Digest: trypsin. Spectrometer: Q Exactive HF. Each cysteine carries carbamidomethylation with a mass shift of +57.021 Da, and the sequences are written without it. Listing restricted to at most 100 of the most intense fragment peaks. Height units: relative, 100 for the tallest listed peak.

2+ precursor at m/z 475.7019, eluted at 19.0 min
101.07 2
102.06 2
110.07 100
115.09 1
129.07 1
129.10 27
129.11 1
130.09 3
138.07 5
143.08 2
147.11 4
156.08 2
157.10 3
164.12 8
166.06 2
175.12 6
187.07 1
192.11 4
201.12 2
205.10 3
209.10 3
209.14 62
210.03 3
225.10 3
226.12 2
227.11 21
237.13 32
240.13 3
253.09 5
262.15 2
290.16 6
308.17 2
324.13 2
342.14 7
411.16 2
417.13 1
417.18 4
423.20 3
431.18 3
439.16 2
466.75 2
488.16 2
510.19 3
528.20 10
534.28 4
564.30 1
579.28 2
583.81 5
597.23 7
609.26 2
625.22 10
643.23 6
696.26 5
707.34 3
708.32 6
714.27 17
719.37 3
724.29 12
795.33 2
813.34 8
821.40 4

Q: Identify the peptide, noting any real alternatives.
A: HVADGEDHA
Estimated probability: 0.99

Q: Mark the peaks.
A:
102.06: immonium E
110.07: immonium H
187.07: int AD
209.10: y2-H2O
209.14: a2
225.10: int DH-CO
227.11: y2
237.13: b2
253.09: int DH
290.16: b3-H2O
308.17: b3
324.13: y3-H2O
342.14: y3
417.13: int DGED
423.20: b4
431.18: b8++
439.16: int GEDH
510.19: y5-H2O
528.20: y5
609.26: b6
625.22: y6-H2O
643.23: y6
696.26: y7-H2O
714.27: y7
724.29: b7
795.33: y8-H2O
813.34: y8

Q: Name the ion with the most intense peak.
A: That's immonium H at m/z 110.07, in other words the immonium ion of histidine.

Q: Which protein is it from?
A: Lysosomal acid phosphatase (ACP2, P11117), residues 415 to 423.

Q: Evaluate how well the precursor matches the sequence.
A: Compared with the calculated m/z (475.7018), the error amounts to +0.3 ppm.